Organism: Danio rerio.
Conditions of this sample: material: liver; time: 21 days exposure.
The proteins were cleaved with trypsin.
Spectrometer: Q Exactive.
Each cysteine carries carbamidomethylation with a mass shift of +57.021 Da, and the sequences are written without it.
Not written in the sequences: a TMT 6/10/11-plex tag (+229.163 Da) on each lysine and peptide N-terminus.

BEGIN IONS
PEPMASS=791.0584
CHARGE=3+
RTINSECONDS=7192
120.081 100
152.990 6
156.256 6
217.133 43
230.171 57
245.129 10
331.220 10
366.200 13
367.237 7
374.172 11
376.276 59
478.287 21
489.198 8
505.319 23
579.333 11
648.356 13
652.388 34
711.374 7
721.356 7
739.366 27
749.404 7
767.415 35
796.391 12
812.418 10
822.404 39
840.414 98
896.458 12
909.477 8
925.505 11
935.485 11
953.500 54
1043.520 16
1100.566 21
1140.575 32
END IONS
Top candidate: TFTCTLFMPFEDFEK, firm, 99%
Calculated monoisotopic mass: 2370.1682 Da | Share of listed intensity explained: 92% | Cleavages seen: 14 of 14 | Protein: Kynurenine 3-monooxygenase (kmo, Q1RLY6) | Position in protein: 240-254 | Observed mass: 2370.153 Da | Order not shown by the fragments: none
Assigned peaks: 120.08 (immonium F), 840.41 (b5), 376.28 (y1), 230.17 (cleaved tag), 953.50 (b6), 217.13 (internal PF-CO), 822.40 (b5-H2O), 767.42 (y4), 652.39 (y3), 1140.58 (y7), 739.37 (b4), 505.32 (y2), 1100.57 (b7), 478.29 (b2), 1043.52 (y6), 896.46 (y5), 374.17 (internal PFE), 579.33 (b3), 935.49 (b6-H2O), 925.51 (a6), 331.22 (b1), 812.42 (a5), 245.13 (internal PF), 489.20 (internal PFED), 711.37 (a4), 721.36 (b4-H2O), 749.40 (y4-H2O)